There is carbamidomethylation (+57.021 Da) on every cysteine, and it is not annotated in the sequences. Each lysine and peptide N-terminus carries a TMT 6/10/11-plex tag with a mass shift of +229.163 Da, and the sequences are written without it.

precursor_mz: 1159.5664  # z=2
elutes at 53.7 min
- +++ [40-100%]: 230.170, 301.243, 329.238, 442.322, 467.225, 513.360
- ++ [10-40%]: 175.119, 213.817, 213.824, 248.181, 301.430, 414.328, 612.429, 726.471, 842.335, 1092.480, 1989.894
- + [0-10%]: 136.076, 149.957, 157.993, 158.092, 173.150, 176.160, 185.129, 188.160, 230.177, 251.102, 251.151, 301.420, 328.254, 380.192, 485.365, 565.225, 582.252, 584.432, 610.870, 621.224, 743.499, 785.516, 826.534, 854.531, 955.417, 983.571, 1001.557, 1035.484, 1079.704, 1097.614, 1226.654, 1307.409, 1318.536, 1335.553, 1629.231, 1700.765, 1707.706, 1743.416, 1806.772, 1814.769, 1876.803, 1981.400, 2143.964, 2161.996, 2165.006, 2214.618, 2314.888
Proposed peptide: VLAVNQENEHLMEDYER
Estimated confidence: near certain, 99%
Alternatives: none close
PTMs: only the fixed ones; Molecular formula: C96[13C]4H157N26[15N]O34S; Share of listed intensity explained: 78%; Bond coverage: 14 of 16; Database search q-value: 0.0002; Order not shown by the fragments: M12-E13, Y15-E16
Annotation: 136.076 -> immonium Y, 158.092 -> y1-NH3+, 175.119 -> y1+, 185.129 -> int(LA), 230.170 -> whole tag, 251.151 -> int(HL), 301.243 -> a1+, 329.238 -> b1+, 380.192 -> int(EHL), 414.328 -> a2+, 442.322 -> b2+, 467.225 -> y3+, 485.365 -> a3+, 513.360 -> b3+, 565.225 -> y4-NH3+, 582.252 -> y4+, 584.432 -> a4+, 612.429 -> b4+, 726.471 -> b5+, 826.534 -> a6+, 842.335 -> y6+, 854.531 -> b6+, 955.417 -> y7+, 983.571 -> b7+, 1092.480 -> y8+, 1097.614 -> b8+, 1226.654 -> b9+, 1318.536 -> y10-NH3+, 1335.553 -> y10+, 1876.803 -> y15+, 1989.894 -> y16+

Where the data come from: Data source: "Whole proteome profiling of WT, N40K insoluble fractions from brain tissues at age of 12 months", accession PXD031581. Sample species: Mus musculus. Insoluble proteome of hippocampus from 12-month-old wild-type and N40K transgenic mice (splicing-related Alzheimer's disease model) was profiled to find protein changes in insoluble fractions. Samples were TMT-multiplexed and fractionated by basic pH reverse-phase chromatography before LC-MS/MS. Conditions of this sample: run type: fraction series; material: hippocampus; time: 12 months of age; extract: RIPA-insoluble fraction (8 M urea, 2% SDS); tmt mix: wild type and N40K transgenic; fraction: 33. Digestion was done with trypsin. Fragment spectra were generated by HCD and measured on Q Exactive HF.